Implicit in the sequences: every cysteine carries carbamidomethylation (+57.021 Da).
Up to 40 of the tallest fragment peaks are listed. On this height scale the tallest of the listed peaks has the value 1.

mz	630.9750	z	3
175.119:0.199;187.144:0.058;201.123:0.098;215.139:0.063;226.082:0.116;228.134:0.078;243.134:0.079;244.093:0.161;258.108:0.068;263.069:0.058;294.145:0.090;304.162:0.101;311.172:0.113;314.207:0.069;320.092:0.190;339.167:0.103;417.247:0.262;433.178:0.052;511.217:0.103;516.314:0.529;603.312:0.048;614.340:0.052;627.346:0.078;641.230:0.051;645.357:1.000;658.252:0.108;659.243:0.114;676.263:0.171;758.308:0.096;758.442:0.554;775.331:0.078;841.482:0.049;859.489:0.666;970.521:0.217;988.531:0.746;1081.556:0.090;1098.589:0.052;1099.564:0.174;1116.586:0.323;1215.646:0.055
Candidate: ENIGDM(+15.99)VQETLEVLER
Estimated probability: 99%
Lower-ranked matches: nothing close
Formula: C78H131N21O31S | Calculated monoisotopic mass: 1889.9041 Da | Mass error: -0.5 ppm | Intensity explained: 89% | Bonds covered: 11 of 15 | Protein: Parkin coregulated gene protein homolog (g.27822, A0A1B6G4I2) | Residues: 207-222 | Observed mass: 1889.903 Da | Residues the ladder does not order: E1-N2, I3-M6
Fragment assignments: y(1) +R = 175.119; y(2) +E = 304.162; y(3) +L = 417.247; y(4) +V = 516.314; y(5) +E = 645.357; y(6) +L = 758.442; y(7) +T = 859.489; y(8) +E = 988.531; y(9) +Q = 1116.586; b(2) +EN = 244.093; b(6) = 676.263; b(7) +V = 775.331; y(5)-H2O = 627.346; y(7)-H2O = 841.482; y(8)-H2O = 970.521; y(9)-H2O = 1098.589; y(9)-NH3 = 1099.564; b(2)-H2O = 226.082; b(3)-H2O = 339.167; b(5)-H2O = 511.217; b(6)-H2O = 658.252; b(7)-NH3 = 758.308; internal TL-CO = 187.144; internal TL = 215.139; internal NI = 228.134; internal LE = 243.134; internal QE = 258.108; internal DM(+15.99) = 263.069; internal GDM(+15.99) = 320.092; internal IGDM(+15.99) = 433.178

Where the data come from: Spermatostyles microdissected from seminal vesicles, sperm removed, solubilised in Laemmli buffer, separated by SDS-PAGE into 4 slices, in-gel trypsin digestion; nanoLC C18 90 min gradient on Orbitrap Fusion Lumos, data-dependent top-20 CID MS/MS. The sample: organism: Cuerna striata; material: spermatostyles (pooled from several males); extract: SDS-PAGE gel slice, in-gel tryptic digest; fraction: gel slice 4. Digestion of the proteins employed trypsin. Data were collected on Orbitrap Fusion Lumos.